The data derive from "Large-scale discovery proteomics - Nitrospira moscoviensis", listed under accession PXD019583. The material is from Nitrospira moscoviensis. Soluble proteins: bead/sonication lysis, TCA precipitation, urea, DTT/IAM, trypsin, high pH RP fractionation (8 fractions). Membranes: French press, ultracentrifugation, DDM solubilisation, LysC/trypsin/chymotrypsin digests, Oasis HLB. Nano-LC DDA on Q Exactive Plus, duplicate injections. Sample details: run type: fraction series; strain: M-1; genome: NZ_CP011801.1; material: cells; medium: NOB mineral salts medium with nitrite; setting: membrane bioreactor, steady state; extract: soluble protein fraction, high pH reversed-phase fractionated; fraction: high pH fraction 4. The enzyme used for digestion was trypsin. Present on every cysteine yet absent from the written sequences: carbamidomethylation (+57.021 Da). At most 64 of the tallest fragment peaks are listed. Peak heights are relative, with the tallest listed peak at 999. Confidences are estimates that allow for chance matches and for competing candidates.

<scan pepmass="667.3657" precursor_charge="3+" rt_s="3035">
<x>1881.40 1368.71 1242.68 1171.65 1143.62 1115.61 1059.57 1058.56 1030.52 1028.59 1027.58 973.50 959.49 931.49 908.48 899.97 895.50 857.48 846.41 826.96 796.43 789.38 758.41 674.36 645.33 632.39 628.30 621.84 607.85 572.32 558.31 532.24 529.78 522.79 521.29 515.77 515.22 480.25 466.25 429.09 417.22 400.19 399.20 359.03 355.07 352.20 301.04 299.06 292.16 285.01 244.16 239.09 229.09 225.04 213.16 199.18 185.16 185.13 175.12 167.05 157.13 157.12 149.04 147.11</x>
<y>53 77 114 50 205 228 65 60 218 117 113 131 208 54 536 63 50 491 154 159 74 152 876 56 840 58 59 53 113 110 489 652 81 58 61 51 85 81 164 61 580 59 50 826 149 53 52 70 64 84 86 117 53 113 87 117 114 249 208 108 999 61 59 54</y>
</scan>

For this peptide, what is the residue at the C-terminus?
R, that is, arginine.

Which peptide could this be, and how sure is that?
AIYKRPEDGIVLIDQNR (0.99)

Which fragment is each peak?
m/z 175.12: y1
m/z 417.22: y3
m/z 532.24: y4
m/z 645.33: y5
m/z 758.41: y6
m/z 857.48: y7
m/z 1027.58: y9
m/z 1368.71: y12
m/z 826.96: y14 2+
m/z 908.48: y15 2+
m/z 185.13: b2
m/z 632.39: b5
m/z 973.50: b8
m/z 1030.52: b9
m/z 1143.62: b10
m/z 1242.68: b11
m/z 621.84: b11 2+
m/z 400.19: y3-NH3
m/z 515.22: y4-NH3
m/z 628.30: y5-NH3
m/z 899.97: y15-NH3 2+
m/z 157.13: a2
m/z 1115.61: a10
m/z 185.16: internal-IV-CO
m/z 213.16: internal-IV
m/z 292.16: internal-YK
m/z 1028.59: y9 iso1

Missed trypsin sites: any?
1, C-terminal to K4.

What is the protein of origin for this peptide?
Putative Nitrite oxidoreductase, beta subunit (NITMOv2_4027, A0A0K2GHK9), residues 202 to 218 (other genes whose proteins hold it: 4).

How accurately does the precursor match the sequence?
m/z calculated: 667.3690. Resulting error: -4.9 ppm.

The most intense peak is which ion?
Ion: a2. m/z: 157.13. Corresponds to the first 2 residues (AI), charge 1+, minus CO.